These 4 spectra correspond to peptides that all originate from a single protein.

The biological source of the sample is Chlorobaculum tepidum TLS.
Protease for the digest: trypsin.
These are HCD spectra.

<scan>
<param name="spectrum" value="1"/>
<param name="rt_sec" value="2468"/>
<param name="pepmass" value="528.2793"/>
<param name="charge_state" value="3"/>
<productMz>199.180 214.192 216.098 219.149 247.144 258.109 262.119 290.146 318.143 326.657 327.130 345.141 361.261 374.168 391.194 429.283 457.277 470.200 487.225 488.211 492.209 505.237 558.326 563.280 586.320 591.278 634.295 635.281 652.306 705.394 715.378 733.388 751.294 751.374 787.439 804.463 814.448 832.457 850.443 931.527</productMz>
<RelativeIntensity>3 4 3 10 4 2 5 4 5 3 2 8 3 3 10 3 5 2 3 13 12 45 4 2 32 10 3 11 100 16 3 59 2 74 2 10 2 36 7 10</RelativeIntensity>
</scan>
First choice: KISGAEFVVFNTDR
Estimated confidence: almost certain
Fragment annotation: 214.19 is a2; 216.10 is internal NT; 219.15 is internal FV-CO; 247.14 is internal FV; 258.11 is internal GAE; 262.12 is internal FN; 290.15 is y2; 318.14 is y5-NH3²⁺; 326.66 is y5²⁺; 345.14 is internal SGAE; 374.17 is y3-NH3; 391.19 is y3; 429.28 is a5; 457.28 is b5; 487.23 is y4-H2O; 488.21 is y4-NH3; 505.24 is y4; 558.33 is a6; 586.32 is b6; 634.30 is y5-H2O; 635.28 is y5-NH3; 652.31 is y5; 705.39 is a7; 715.38 is b7-H2O; 733.39 is b7; 751.37 is y6; 804.46 is a8; 814.45 is b8-H2O; 832.46 is b8; 850.44 is y7; 931.53 is b9

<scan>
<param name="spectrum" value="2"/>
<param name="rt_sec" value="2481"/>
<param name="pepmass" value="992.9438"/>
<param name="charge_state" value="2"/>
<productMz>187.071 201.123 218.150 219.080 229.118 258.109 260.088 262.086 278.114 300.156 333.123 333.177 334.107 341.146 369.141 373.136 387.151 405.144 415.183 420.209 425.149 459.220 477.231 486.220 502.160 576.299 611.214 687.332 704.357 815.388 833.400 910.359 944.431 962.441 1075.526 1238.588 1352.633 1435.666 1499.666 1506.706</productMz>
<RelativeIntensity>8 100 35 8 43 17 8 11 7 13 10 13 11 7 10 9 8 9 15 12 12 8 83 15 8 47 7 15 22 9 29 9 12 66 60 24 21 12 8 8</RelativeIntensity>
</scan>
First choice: DIADAM(+15.99)NYIEEQVGSDAK
Estimated confidence: almost certain
Fragment annotation: 187.07 is internal AD; 201.12 is a2; 218.15 is y2; 219.08 is internal AM(+15.99); 229.12 is b2; 258.11 is internal EQ; 260.09 is internal GSD; 262.09 is internal M(+15.99)N; 278.11 is internal NY; 300.16 is b3; 333.12 is internal AM(+15.99)N; 333.18 is y3; 334.11 is internal DAM(+15.99); 369.14 is internal EEQ-H2O; 387.15 is internal EEQ; 405.14 is internal ADAM(+15.99); 415.18 is b4; 420.21 is y4; 425.15 is internal M(+15.99)NY; 459.22 is y5-H2O; 477.23 is y5; 486.22 is b5; 576.30 is y6; 687.33 is y7-NH3; 704.36 is y7; 815.39 is y8-H2O; 833.40 is y8; 910.36 is b8; 944.43 is y9-H2O; 962.44 is y9; 1075.53 is y10; 1238.59 is y11; 1352.63 is y12; 1435.67 is y13-CH4SO; 1499.67 is y13; 1506.71 is y14-CH4SO

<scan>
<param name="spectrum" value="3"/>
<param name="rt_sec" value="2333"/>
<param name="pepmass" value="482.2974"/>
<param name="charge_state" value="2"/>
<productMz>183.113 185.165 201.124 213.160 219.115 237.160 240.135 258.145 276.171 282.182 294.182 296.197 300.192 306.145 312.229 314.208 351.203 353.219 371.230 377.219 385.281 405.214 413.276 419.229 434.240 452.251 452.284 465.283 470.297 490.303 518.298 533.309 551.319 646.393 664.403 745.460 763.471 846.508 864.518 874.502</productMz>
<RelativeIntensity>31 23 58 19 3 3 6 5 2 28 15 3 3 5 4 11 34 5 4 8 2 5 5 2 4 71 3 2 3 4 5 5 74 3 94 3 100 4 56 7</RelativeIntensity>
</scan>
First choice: VTVIVTGFK
Estimated confidence: almost certain
Fragment annotation: 183.11 is b2-H2O; 185.17 is internal VI-CO; 201.12 is b2; 213.16 is internal VI; 240.14 is internal VTG-H2O; 258.15 is internal VTG; 276.17 is y2-H2O; 282.18 is b3-H2O; 294.18 is y2; 296.20 is internal TVI-H2O; 300.19 is b3; 306.15 is internal TGF; 312.23 is internal VIV; 314.21 is internal TVI; 351.20 is y3; 371.23 is internal IVTG; 385.28 is a4; 405.21 is internal VTGF; 413.28 is b4; 434.24 is y4-H2O; 452.25 is y4; 533.31 is y5-H2O; 551.32 is y5; 646.39 is y6-H2O; 664.40 is y6; 745.46 is y7-H2O; 763.47 is y7; 846.51 is y8-H2O; 864.52 is y8

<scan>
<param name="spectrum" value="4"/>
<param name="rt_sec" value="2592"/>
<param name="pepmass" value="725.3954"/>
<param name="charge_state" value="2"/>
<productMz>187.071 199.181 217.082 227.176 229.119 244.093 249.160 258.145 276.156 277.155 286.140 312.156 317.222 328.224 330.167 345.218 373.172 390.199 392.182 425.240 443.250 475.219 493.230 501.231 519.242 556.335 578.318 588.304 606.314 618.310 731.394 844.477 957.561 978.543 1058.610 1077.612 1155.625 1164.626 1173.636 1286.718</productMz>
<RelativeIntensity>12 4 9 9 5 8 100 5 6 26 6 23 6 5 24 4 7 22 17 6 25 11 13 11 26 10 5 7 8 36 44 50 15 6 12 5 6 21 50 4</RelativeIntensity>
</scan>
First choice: YIDTLIIVENEK
Estimated confidence: almost certain
Fragment annotation: 199.18 is internal LI-CO; 217.08 is internal DT; 227.18 is internal LI; 229.12 is internal ID; 244.09 is internal EN; 249.16 is a2; 258.15 is y2-H2O; 276.16 is y2; 277.16 is b2; 312.16 is internal IDT-H2O; 328.22 is internal TLI; 330.17 is internal IDT; 373.17 is y3-NH3; 390.20 is y3; 392.18 is b3; 443.25 is internal IDTL; 475.22 is b4-H2O; 493.23 is b4; 501.23 is y4-H2O; 519.24 is y4; 578.32 is y10-H2O²⁺; 588.30 is b5-H2O; 606.31 is b5; 618.31 is y5; 731.39 is y6; 844.48 is y7; 957.56 is y8; 1058.61 is y9; 1155.63 is y10-H2O; 1173.64 is y10; 1286.72 is y11

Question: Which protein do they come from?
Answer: Cell division protein FtsZ (ftsZ, Q8KGD8).

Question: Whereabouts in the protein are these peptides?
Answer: KISGAEFVVFNTDR (40-53), YIDTLIIVENEK (163-174), DIADAMNYIEEQVGSDAK (279-296), VTVIVTGFK (313-321).

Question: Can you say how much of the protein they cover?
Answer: A total of 53 of 434 residues (12%).